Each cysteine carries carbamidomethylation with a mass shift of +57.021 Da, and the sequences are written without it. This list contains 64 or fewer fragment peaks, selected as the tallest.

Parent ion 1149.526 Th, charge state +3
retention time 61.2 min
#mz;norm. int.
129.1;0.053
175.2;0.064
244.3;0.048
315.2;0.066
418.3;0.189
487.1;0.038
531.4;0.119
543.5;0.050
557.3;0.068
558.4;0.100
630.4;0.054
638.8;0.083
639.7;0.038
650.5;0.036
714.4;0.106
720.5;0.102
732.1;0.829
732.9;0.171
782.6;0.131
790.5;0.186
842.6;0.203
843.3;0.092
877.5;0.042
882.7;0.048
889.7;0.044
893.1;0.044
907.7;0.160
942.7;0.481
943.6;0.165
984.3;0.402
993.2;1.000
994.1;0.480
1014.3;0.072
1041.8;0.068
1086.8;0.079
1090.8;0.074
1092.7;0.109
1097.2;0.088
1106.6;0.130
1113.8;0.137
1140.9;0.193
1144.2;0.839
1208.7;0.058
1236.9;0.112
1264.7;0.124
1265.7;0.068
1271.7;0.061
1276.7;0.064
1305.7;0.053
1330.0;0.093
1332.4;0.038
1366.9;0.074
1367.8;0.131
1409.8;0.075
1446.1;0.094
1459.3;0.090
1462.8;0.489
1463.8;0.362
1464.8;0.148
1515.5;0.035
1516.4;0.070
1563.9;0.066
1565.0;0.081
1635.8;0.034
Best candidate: KDATAAGVYVHYYEDEATPTGTCGVCVLGGER - near certain
PTMs: only the fixed ones; Formula: C147H224N40O52S2; Explained intensity: 59%; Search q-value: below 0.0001; Precursor neutral mass: 3445.556 Da; Order not fixed by the main ion series: K1-A3, G7-V8, V10-H11, E14-D15, E16-A17, G21-T22, C23-G24, G29-E31
Fragment annotation: 175.2 [y1] | 315.2 [b3] | 418.3 [y4] | 531.4 [y5] | 557.3 [b11^2+] | 558.4 [b6] | 630.4 [y6] | 638.8 [b12^2+] | 714.4 [b8] | 720.5 [b13^2+] | 732.1 [y14^2+] | 782.6 [y15^2+] | 790.5 [y7] | 842.6 [b15^2+] | 877.5 [b9] | 882.7 [y17^2+] | 889.7 [y8] | 942.7 [b17^2+] | 984.3 [b18-18^2+] | 993.2 [b18^2+] | 1041.8 [b19^2+] | 1106.6 [y10] | 1113.8 [b11] | 1264.7 [y12] | 1265.7 [y12 iso1] | 1276.7 [b12] | 1462.8 [y14] | 1463.8 [y14 iso1] | 1515.5 [b28^2+] | 1516.4 [y28^2+]

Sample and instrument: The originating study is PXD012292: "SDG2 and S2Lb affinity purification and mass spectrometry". Derived from Arabidopsis thaliana. Affinity purification-mass spectrometry was used to identify proteins interacting with the Arabidopsis histone H3K4 methyltransferase SDG2 and the COMPASS-like subunit S2Lb. Immunoprecipitates from myc-SDG2 and S2Lb-GFP expressing seedlings were compared with wild-type seedling controls across biological replicates. Experimental condition: material: seedlings; time: 10 days old. Digestion protease: trypsin. Instrument | Orbitrap Fusion. Fragment tolerance: 0.5 m/z.